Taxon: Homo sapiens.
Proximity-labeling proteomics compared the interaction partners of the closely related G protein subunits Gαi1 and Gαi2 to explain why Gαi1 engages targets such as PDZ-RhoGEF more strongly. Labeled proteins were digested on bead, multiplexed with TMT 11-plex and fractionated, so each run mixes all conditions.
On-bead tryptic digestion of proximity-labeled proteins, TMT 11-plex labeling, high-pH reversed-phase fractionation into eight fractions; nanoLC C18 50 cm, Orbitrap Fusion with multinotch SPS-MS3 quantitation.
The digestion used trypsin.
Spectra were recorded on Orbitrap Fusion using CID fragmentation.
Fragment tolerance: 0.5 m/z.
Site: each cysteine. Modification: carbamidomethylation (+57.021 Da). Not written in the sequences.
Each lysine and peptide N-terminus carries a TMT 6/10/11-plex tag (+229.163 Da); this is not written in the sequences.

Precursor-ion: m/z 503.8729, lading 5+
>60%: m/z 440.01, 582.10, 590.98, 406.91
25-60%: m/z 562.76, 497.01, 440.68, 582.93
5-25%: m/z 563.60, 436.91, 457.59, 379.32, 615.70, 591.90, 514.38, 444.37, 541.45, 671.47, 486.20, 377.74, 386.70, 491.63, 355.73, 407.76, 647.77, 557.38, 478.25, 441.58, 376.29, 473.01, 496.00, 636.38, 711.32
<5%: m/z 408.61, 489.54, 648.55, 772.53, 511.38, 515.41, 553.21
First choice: VDINTPDVDVHGPDWHLK
Confidence in the match: 98%
Also possible: n/a
Modified residues: only the fixed ones
Chemical formula: C108[13C]8H177N27[15N]2O33
Calculated monoisotopic mass: 2514.3273 Da
Precursor error: +0.3 ppm
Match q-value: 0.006
Protein match: Neuroblast differentiation-associated protein AHNAK (AHNAK, Q09666)
Location: 4762-4779
Observed mass: 2514.328 Da
Peak annotations: y9(3+) = 440.01; y13(3+) = 582.10; b9-H2O(2+) = 590.98; y4(2+) = 406.91; b2 = 444.37; y7(2+) = 541.45; b4 = 671.47; b3 = 557.38; y1 = 376.29; y2 = 489.54; b5 = 772.53